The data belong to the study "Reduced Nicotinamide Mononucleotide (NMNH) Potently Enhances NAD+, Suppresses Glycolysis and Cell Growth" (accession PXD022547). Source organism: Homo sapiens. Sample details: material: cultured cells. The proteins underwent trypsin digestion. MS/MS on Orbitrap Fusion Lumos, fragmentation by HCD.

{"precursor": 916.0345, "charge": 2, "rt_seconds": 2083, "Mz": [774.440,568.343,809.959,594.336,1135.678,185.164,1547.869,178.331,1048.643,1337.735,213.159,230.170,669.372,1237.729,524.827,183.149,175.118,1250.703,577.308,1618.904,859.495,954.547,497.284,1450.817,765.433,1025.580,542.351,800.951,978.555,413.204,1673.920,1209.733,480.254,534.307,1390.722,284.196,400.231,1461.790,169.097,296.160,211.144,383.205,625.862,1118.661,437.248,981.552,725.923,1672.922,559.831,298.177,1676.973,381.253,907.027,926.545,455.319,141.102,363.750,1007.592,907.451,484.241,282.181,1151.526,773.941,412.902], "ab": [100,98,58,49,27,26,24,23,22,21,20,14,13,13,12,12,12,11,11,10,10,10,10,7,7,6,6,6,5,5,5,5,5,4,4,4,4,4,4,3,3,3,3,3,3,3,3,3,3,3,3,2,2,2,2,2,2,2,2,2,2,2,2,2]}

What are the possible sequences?
IVAPISDSPK(+229.16)PPPQR (near certain)

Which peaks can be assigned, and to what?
{"y12++": 774.44, "y8++": 568.34, "y13++": 809.96, "y5": 594.34, "y8": 1135.68, "a2": 185.16, "y12": 1547.87, "y7": 1048.64, "y10": 1337.74, "b2": 213.16, "intact tag": 230.17, "y10++": 669.37, "b10": 1237.73, "y7++": 524.83, "int PI-CO": 183.15, "y1": 175.12, "y9": 1250.70, "y5-NH3": 577.31, "y13": 1618.90, "y14++": 859.50, "y4": 497.28, "y11": 1450.82, "y12-H2O++": 765.43, "int SPK(+229.16)": 542.35, "y13-H2O++": 800.95, "int PISD": 413.20, "a10": 1209.73, "y4-NH3": 480.25, "b3": 284.20, "y3": 400.23, "int AP": 169.10, "int PI": 211.14, "y3-NH3": 383.21, "y9++": 625.86, "y8-NH3": 1118.66, "y11++": 725.92, "y8-NH3++": 559.83, "int PIS": 298.18, "b4": 381.25, "p-H2O++": 907.03, "int PK(+229.16)": 455.32, "int AP-CO": 141.10, "int API": 282.18}

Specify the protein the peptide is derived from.
6-phosphogluconolactonase (PGLS, O95336), residues 171 to 185.